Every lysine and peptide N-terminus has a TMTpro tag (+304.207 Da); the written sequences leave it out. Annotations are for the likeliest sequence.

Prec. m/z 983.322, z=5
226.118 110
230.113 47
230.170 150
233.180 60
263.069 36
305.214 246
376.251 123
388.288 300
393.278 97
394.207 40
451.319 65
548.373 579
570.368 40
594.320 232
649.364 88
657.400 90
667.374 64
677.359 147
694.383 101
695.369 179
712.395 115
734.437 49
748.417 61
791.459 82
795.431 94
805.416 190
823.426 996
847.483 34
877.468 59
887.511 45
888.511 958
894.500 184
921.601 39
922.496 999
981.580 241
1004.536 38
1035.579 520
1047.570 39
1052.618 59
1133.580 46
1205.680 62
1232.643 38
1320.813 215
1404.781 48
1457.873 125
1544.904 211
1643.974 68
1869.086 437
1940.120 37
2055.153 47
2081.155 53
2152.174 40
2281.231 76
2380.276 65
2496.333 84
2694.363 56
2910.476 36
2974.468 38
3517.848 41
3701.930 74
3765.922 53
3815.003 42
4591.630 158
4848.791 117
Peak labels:
internal-PQ: 226.118
internal-TQ: 230.113
internal-DM[Oxidation]: 263.069
intact tag: 305.214
b1: 376.251
y1: 451.319
y2: 548.373
internal-HK: 570.368
b2: 594.320
internal-SHK: 657.400
a3: 667.374
b3-H2O: 677.359
b3: 695.369
y4: 734.437
internal-AEDK: 748.417
y5: 791.459
a4: 795.431
b4-H2O: 805.416
b4: 823.426
y6: 888.511
a5: 894.500
b5: 922.496
internal-PQVSHK: 981.580
b6: 1035.579
b8: 1205.680
y7: 1320.813
b10: 1404.781
y8: 1457.873
y9: 1544.904
y10: 1643.974
y12: 1869.086
y13: 1940.120
y14: 2055.153
b13: 2081.155
b14: 2152.174
b15: 2281.231
Top hit: AW[Dioxidation]TQVLLGQAEDKAEVDM[Oxidation]DTDAPQVSHKPGGEPK, probability 90%
PTMs: dioxidation on W2 and oxidation on M18
Share of listed intensity explained: 79%
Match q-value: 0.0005
From protein: Cytoplasmic dynein 1 heavy chain 1 (Dync1h1, Q9JHU4)
Protein positions: 919-952
Protein's organism: Mus musculus
Stretches of unproven order: L7-G8, Q9-A10, E11-K13, V16-T20, P23-Q24, G31-E32

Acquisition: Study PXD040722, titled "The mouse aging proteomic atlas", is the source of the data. Organism(s): Mus musculus. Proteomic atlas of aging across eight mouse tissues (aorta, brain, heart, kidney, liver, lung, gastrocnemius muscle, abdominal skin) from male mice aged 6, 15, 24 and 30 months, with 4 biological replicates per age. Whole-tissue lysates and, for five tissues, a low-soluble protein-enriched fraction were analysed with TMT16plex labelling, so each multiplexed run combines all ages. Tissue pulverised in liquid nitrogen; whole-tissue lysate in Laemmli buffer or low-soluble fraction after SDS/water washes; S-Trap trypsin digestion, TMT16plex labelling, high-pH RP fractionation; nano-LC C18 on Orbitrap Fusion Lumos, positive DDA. Conditions of this sample: strain: C57BL/6J; genotype: wild type; mixed in run: ages 6, 15, 24 and 30 months. The enzyme used for digestion was trypsin. Spectra from Orbitrap Fusion Lumos.